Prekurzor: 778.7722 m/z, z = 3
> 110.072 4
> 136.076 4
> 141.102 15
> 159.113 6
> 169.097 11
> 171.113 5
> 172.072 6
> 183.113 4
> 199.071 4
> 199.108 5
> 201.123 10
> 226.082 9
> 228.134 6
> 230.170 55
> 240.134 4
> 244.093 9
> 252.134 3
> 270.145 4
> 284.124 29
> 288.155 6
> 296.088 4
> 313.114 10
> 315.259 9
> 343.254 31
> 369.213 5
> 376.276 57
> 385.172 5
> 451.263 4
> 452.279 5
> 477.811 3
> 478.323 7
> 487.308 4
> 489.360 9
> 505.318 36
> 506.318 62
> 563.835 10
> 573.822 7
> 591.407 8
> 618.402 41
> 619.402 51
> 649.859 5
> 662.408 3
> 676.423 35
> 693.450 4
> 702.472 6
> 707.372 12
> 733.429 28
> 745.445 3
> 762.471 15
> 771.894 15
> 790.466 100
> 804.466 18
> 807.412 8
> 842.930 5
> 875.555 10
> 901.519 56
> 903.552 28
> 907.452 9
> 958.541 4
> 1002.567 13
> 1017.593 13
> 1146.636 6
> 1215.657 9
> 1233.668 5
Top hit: [TMT6plex]-LYIGNLNESVTPADLEK[TMT6plex], 0.99
Matched intensity: 87%
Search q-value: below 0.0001
Source protein: Insulin-like growth factor 2 mRNA-binding protein 1 (IGF2BP1, Q9NZI8)
Position in protein: 4-20
Protein's organism: Homo sapiens
Neutral mass: 2333.295 Da
Order taken from the database: none
Annotation:
790.466: b5
506.318: b2
376.276: y1
901.519: y6
230.170: tag ion
619.402: b3
618.402: y3
505.318: y2
676.423: b4
343.254: b1
284.124: internal-PAD
733.429: y4
903.552: b6
804.466: y5
141.102: internal-PA-CO
762.471: a5
1002.567: y7
1017.593: b7
707.372: y11-H2O++
169.097: internal-PA
201.123: internal-VT
875.555: a6
1215.657: b9-H2O
226.082: internal-NE-H2O
244.093: internal-NE
315.259: a1
591.407: a3
478.323: a2
1146.636: b8
228.134: internal-NL
172.072: internal-GN
288.155: internal-SVT
199.108: internal-TP
385.172: internal-TPAD
1233.668: b9
369.213: internal-VTPA
171.113: internal-IG
136.076: immonium Y
183.113: internal-VT-H2O
270.145: internal-TPA
487.308: y2-H2O
451.263: y6++
252.134: internal-TPA-H2O

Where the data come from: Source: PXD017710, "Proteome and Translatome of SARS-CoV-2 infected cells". The sample was sourced from Homo sapiens. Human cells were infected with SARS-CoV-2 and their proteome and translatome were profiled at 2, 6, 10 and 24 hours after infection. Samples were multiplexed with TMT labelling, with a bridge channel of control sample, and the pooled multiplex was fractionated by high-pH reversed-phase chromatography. Experimental condition: run type: fraction series; material: cells; fraction: 4. Cleavage enzyme: trypsin. The instrument in this experiment was Q Exactive HF; ions were fragmented by HCD.